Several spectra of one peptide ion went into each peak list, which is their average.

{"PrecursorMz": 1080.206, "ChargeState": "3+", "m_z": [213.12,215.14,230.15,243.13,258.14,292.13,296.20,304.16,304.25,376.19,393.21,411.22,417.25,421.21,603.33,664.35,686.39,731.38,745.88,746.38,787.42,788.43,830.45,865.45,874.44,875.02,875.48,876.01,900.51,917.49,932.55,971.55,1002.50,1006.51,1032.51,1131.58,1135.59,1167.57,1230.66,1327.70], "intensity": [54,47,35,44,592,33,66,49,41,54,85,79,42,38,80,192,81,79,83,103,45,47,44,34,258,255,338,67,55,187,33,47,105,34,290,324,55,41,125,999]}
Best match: M(ox)YQPDFPPVPFRSGLYPVVDSVQWIER, 0.70; none of these, 0.30
Annotation: 215.14 is int. IE-CO, 243.13 is int. IE, 258.14 is int. SGL, 292.13 is int. YQ, 296.20 is int. PVV, 304.16 is y2, 411.22 is int. PVVD, 417.25 is y3, 421.21 is int. SGLY, 603.33 is y4, 664.35 is y11++, 731.38 is y5, 745.88 is y12++, 746.38 is y12++ isotope, 830.45 is y6, 865.45 is y15-H2O++, 917.49 is y7, 1032.51 is y8, 1131.58 is y9, 1230.66 is y10, 1327.70 is y11

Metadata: The sample derives from Escherichia coli. Fragmentation type: HCD.